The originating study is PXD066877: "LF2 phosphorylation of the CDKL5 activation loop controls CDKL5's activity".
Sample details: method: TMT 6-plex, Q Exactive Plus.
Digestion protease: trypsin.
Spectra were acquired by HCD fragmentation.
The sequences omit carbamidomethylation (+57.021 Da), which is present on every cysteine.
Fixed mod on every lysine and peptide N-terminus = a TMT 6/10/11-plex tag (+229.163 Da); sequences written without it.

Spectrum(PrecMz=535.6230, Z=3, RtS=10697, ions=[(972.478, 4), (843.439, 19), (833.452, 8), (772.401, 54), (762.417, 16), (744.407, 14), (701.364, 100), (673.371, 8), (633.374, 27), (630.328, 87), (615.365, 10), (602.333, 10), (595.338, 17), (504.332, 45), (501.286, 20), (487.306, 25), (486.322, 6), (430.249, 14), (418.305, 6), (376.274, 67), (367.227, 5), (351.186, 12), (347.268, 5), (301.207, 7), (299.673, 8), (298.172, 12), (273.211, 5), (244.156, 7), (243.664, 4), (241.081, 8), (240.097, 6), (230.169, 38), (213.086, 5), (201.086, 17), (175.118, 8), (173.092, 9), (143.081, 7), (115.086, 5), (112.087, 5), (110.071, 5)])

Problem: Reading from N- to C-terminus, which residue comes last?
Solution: K = lysine.

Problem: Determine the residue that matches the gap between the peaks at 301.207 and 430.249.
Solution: That is a gap of 129.042, so it matches glutamate (E) (residue mass 129.043).

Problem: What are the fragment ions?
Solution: 115.086 = int AA-CO; 143.081 = int AA; 173.092 = int EA-CO; 201.086 = int EA; 230.169 = intact tag; 244.156 = y2-NH3++; 273.211 = a1; 301.207 = b1; 376.274 = y1; 430.249 = b2; 486.322 = y2-H2O; 487.306 = y2-NH3; 501.286 = b3; 504.332 = y2; 602.333 = a4; 615.365 = y3-H2O; 630.328 = b4; 633.374 = y3; 673.371 = a5; 701.364 = b5; 744.407 = y4-H2O; 762.417 = y4; 772.401 = b6; 833.452 = y5; 843.439 = b7; 972.478 = b8

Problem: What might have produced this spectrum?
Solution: {"AEAEAAAEEQK": "99%"}

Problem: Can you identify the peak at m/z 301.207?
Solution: That peak, m/z 301.207, is b1: the first residue (A), charge 1+.

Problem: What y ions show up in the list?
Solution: y1, y2, y3, y4 and y5.